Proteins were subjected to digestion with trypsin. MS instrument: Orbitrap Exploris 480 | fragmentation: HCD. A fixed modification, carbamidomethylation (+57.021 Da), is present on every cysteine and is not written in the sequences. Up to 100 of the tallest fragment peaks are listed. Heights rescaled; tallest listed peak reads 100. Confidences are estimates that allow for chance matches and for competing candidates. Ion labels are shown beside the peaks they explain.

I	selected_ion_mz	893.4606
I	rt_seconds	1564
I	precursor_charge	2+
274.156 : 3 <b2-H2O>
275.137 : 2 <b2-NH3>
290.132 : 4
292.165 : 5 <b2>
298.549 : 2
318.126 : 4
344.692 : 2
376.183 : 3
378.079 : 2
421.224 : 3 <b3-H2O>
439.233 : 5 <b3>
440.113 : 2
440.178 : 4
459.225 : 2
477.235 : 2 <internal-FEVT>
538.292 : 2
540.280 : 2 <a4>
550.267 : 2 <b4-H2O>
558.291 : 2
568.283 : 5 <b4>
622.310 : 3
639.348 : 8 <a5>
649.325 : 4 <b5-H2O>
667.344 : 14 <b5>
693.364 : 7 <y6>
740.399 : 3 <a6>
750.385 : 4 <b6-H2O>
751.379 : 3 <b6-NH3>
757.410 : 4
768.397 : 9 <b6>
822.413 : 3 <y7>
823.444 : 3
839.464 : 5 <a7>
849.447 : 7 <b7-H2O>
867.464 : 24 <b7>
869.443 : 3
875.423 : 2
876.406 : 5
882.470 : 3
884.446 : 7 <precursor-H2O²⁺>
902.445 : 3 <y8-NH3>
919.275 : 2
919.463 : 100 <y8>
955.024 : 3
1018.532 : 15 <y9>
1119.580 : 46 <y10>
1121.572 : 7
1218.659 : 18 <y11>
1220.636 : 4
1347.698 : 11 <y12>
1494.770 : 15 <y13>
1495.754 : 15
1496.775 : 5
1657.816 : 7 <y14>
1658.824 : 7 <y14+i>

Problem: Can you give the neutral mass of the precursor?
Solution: 1784.907 Da, obtained as 2 × (m/z − 1.00728).

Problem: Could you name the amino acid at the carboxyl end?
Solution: Arginine (R)

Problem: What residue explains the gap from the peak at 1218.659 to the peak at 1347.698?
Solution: The residue mass of glutamate (E) is 129.043, which matches the gap of 129.039.

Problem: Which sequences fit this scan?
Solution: KYFEVTVPEGAYNLR
Posterior probability: 0.99

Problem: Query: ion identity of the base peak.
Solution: m/z 919.463 is assigned as y8, that is, the last 8 residues (PEGAYNLR), charge 1+.

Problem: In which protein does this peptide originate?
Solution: Peptidase (HNV28_32185, A0A7Y4IP93), residues 546 to 560 (not unique: other genes encoding it, 2).